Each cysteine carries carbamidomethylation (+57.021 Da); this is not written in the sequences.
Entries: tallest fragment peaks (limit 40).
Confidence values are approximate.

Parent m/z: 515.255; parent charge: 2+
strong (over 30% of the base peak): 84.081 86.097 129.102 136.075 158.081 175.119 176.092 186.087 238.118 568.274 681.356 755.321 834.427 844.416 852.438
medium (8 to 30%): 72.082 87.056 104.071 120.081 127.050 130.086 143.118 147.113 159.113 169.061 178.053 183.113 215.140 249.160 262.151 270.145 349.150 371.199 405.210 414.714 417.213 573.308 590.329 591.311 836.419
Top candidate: ANYIYTER
ID confidence: 0.99
Intensity explained: 37%
Backbone bonds with an ion: 5 of 7
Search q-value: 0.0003
Observed mass: 1028.495 Da
Order not fixed by the main ion series: A1-N2, T6-E7
Explained peaks: 175.119 y1 +R, 405.210 y3 +TE, 568.274 y4 +Y, 681.356 y5 +I, 844.416 y6 +Y, 186.087 b2 +AN, 349.150 b3 +Y, 169.061 b2-NH3, 86.097 Imm-L/I, 87.056 Imm-N, 136.075 Imm-Y

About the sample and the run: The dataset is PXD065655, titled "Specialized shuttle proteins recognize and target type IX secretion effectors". Organism(s): Flavobacterium johnsoniae. Experimental condition: strain: CJ1827 (streptomycin-resistant derivative of ATCC 17061); material: cell lysate; medium: Casitone Yeast Extract (CYE); extract: anti-GFP co-immunoprecipitation after DSSO cross-linking. Enzymatic digestion was performed using trypsin. The mass spectrometer was Q Exactive Plus. Fragments with a clear isotope pattern were recalculated as singly charged ions.